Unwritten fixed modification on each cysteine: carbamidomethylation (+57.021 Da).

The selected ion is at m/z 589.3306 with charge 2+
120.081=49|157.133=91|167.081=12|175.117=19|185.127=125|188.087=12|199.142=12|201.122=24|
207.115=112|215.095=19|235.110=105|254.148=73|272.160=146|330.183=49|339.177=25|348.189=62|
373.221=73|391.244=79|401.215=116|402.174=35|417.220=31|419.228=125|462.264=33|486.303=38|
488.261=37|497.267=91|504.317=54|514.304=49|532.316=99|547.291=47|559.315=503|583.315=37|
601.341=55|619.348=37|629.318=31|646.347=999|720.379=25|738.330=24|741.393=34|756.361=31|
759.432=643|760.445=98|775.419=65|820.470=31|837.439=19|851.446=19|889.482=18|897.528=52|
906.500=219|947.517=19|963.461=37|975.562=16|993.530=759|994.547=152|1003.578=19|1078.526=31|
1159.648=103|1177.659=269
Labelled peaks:
| m/z | ion |
|---|---|
| 175.117 | y1 |
| 462.264 | y4 |
| 559.315 | y5 |
| 646.347 | y6 |
| 759.432 | y7 |
| 906.500 | y8 |
| 993.530 | y9 |
| 497.267 | y9 2+ |
| 185.127 | b2 |
| 272.160 | b3 |
| 419.228 | b4 |
| 532.316 | b5 |
| 619.348 | b6 |
| 629.318 | y6-NH3 |
| 889.482 | y8-NH3 |
| 488.261 | y9-H2O 2+ |
| 254.148 | b3-H2O |
| 401.215 | b4-H2O |
| 514.304 | b5-H2O |
| 157.133 | a2 |
| 504.317 | a5 |
| 201.122 | int. LS |
| 348.189 | int. LSF |
| 120.081 | F immonium |
Sequence: ALSFLSPSLSR
Probability: 0.99
Mods: none
Formula: C53H88N14O16
Intensity explained: 71%
Cleavages seen: 7 of 10
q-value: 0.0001
Measured neutral mass: 1176.647 Da
Order taken from the database: A1-L2, S8-S10

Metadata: Digestion: trypsin.